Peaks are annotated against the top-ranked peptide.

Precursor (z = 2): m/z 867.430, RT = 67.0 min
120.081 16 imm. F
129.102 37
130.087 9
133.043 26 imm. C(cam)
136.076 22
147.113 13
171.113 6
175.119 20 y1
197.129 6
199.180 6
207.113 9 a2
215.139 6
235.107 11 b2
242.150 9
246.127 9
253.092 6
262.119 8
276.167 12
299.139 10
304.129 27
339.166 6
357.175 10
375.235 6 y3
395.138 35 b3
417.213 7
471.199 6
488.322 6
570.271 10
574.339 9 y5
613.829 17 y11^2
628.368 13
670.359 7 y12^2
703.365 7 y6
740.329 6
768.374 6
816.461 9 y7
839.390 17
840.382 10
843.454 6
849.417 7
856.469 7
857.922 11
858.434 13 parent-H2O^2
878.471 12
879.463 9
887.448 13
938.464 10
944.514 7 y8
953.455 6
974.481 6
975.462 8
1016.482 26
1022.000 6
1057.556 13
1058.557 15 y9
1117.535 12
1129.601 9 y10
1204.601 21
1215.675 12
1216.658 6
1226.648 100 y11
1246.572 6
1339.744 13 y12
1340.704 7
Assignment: SFC[Carbamidomethyl]LPANQLEAQSIR
Est. probability: 90%
Chemical formula: C74H120N22O24S | Matched intensity: 40% | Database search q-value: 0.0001

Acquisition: The sample originates from Nasonia vitripennis. Peptides were produced with trypsin as the protease. Spectrometer: Q Exactive HF.